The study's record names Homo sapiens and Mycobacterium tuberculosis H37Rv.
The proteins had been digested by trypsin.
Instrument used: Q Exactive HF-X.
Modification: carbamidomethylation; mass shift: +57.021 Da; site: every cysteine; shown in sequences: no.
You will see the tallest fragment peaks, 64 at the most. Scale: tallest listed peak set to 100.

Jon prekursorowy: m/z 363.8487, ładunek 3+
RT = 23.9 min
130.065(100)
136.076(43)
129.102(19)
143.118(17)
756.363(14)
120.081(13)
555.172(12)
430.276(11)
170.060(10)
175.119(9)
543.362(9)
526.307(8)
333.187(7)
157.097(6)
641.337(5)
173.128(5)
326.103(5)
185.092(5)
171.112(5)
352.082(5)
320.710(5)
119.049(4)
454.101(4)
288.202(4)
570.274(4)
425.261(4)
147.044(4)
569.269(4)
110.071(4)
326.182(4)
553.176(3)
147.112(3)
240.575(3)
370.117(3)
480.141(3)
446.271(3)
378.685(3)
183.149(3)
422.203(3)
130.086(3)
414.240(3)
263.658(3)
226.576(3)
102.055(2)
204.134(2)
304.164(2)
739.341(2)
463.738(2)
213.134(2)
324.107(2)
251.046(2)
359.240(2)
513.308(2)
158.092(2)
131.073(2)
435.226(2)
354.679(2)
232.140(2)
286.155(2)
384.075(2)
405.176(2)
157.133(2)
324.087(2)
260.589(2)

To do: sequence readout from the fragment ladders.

The 3+ precursor ion, m/z 363.8487, has neutral mass 1088.524 Da.

y series from the C-terminal end, starting value H2O + H+ (19.018):
y1 175.119: +156.101 = R
y2 288.202: +113.083 = L/I
y3 425.261: +137.059 = H
y4 526.307: +101.046 = T
y5 641.337: +115.030 = D
y6 756.363: +115.026 = D
Remaining mass between the last y ion and MH+: 333.17 = a stretch of undetermined residues

These singly charged ions give only part of the sequence: [333.17 Da]DDTHLR. Mass does not tell L from I, so L stands for either.

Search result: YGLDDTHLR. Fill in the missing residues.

Gap 333.17 -> YGL (333.169)
Peptide mass: 1088.525 Da (calculated).

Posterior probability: 99%
Fragment annotation:
imm. H	110.07
imm. Y	136.08
y(1)-NH3	158.09
y(1)	175.12
y(3) 2+	213.13
y(4) 2+	263.66
y(2)	288.20
y(6) 2+	378.69
y(3)	425.26
y(7) 2+	435.23
y(8) 2+	463.74
y(4)	526.31
y(5)	641.34
y(6)-NH3	739.34
y(6)	756.36